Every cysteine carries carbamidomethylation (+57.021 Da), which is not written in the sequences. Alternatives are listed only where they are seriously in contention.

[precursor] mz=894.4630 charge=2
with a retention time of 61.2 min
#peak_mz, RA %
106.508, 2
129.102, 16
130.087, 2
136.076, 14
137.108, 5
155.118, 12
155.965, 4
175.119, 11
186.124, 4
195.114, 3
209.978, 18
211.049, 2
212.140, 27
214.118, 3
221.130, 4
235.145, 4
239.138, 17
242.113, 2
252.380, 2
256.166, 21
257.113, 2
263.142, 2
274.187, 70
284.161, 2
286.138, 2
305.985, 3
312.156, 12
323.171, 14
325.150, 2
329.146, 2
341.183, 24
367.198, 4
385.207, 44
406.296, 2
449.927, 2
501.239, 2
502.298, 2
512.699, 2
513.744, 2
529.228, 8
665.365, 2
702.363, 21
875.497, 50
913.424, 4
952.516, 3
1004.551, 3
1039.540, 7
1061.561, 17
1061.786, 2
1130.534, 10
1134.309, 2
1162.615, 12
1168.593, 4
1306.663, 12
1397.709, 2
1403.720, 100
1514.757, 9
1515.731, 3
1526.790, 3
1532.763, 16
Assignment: (+26)-TKEPGSTGEPLYLDVR
Estimated confidence: 75%
Alternatives: another sequence or form (25%)
Neutral mass: 1786.911 Da
Matched peaks: Y immonium 136.076, y1 175.119, b2-NH3 239.138, int PGS 242.113, b2 256.166, y2 274.187, b3-H2O 367.198, b3 385.207, y4 502.298, int PGSTGE 529.228, y5 665.365, y13 2+ 702.363, y7 875.497, b9 913.424, y8 1004.551, y9 1061.561, y10 1162.615, y12 1306.663, y13 1403.720, b14 1514.757, y14-NH3 1515.731, y14 1532.763

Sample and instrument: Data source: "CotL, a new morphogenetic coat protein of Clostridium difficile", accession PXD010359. Sample species: Clostridioides difficile 630. Spore protein pellets in 8 M urea/100 mM NH4HCO3, sonicated, reduced (TCEP), alkylated (iodoacetamide), digested with Lys-C then trypsin, C18 desalted; nLC-1000 coupled to Q Exactive HF, DDA. Sample conditions: strain: 630; material: spores; extract: total spore proteins, urea 8 M. Digestion protease: trypsin. Instrument: Q Exactive HF; fragmentation: HCD.